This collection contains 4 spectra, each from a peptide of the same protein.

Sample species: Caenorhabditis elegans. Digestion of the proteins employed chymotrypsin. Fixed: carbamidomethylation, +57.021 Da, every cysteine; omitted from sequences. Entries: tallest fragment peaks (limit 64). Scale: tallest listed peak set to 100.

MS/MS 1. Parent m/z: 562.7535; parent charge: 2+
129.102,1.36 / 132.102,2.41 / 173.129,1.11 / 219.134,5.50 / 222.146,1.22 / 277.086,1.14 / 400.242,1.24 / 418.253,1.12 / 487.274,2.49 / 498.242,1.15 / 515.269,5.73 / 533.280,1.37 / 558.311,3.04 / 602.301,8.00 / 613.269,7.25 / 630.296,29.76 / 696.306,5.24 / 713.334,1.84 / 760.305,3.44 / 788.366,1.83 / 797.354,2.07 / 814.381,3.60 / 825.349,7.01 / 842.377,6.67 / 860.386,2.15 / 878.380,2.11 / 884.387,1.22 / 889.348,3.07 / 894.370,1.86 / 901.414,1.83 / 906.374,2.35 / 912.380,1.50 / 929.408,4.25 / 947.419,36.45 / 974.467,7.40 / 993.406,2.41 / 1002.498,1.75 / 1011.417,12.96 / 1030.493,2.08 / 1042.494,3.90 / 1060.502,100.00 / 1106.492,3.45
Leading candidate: SRRDDM(ox)ESL 99%
Peak labels:
ion	m/z
y1	132.102
y2	219.134
b3	400.242
a4	487.274
b4-17	498.242
b4	515.269
a5	602.301
b5-17	613.269
b5	630.296
b6-64	713.334
b6-17	760.305
b7-64	842.377
a7	878.380
b7-17	889.348
b7	906.374
b8-64	929.408
b8	993.406

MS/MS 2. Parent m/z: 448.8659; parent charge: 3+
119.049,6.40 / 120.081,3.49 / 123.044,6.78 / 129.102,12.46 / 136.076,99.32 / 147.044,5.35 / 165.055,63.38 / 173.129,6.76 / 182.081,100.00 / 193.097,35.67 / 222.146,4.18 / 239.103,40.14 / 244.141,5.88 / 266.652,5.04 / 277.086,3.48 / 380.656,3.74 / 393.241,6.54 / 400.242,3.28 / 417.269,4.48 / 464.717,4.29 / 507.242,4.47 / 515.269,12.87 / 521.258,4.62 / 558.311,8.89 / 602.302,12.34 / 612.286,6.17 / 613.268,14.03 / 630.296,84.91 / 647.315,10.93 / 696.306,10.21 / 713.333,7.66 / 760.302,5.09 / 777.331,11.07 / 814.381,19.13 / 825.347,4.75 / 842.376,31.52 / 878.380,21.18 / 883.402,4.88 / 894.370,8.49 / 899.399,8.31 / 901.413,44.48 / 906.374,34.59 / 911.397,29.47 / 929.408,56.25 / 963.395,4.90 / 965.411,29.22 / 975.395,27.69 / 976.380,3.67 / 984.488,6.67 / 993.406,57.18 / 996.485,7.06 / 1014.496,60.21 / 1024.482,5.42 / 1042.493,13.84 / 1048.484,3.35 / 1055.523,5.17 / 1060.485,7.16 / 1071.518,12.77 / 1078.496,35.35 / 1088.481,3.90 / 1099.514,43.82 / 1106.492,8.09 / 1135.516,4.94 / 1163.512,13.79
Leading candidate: SRRDDM(ox)ESLGY 99%
Peak labels:
ion	m/z
imm. Y	136.076
y1	182.081
y2	239.103
b2	244.141
M(ox)E internal	277.086
b6-17^2	380.656
b3	400.242
b4	515.269
a5	602.302
b5-18	612.286
b5-17	613.268
b5	630.296
b6-64	713.333
b6-17	760.302
b6	777.331
b7-64	842.376
a7	878.380
b7	906.374
b8-64	929.408
a8	965.411
b8-18	975.395
b8-17	976.380
b8	993.406
b9-64	1042.493
a9	1078.496
b9-18	1088.481
b10-64	1099.514
b9	1106.492
a10	1135.516
b10	1163.512

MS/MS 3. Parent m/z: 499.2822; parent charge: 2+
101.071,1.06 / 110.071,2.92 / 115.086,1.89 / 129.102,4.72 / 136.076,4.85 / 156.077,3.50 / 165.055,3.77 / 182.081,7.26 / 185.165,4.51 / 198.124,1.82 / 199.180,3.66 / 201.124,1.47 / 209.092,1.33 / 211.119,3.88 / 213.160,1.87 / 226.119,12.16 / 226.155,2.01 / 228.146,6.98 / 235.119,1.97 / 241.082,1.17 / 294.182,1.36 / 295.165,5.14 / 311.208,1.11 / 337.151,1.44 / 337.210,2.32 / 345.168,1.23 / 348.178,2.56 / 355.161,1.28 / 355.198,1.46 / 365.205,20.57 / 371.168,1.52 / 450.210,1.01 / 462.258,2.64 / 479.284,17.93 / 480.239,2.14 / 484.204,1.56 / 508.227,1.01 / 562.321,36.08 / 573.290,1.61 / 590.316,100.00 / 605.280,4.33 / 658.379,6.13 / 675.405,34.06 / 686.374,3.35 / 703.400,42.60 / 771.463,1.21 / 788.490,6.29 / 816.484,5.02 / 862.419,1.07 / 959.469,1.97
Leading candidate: ARHPQLLY 99%
Peak labels:
ion	m/z
imm. Q	101.071
imm. H	110.071
imm. Y	136.076
y1	182.081
PQ-28 internal	198.124
b2-17	211.119
PQ internal	226.119
b2	228.146
HP internal	235.119
y2	295.165
a3	337.210
b3-17	348.178
b3	365.205
b4	462.258
a5	562.321
b5-17	573.290
b5	590.316
a6	675.405
b6-17	686.374
b6	703.400
a7	788.490
b7	816.484

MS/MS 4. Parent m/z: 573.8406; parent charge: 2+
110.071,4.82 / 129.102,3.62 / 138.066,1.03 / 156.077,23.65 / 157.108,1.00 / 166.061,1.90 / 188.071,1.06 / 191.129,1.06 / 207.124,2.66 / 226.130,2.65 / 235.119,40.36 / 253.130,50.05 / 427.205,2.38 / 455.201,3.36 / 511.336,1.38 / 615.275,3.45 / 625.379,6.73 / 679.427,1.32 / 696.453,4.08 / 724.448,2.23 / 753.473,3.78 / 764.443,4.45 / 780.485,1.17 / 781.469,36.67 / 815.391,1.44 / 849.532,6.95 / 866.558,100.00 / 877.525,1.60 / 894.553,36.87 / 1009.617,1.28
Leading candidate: RILQGGVGIPH 99%
Peak labels:
ion	m/z
imm. H	110.071
y1-18	138.066
y1	156.077
y2-18	235.119
y2	253.130
b4	511.336
b6	625.379
a7	696.453
b7	724.448
a8	753.473
b8-17	764.443
b8	781.469
a9	866.558
b9-17	877.525
b9	894.553

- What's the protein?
  Casein kinase I isoform alpha (kin-19, P42168).

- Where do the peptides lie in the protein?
  ARHPQLLY (51-58), RILQGGVGIPH (64-74), SRRDDMESL (198-206), SRRDDMESLGY (198-208).

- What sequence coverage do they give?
  Residue count: 30 covered of 341 total (9%).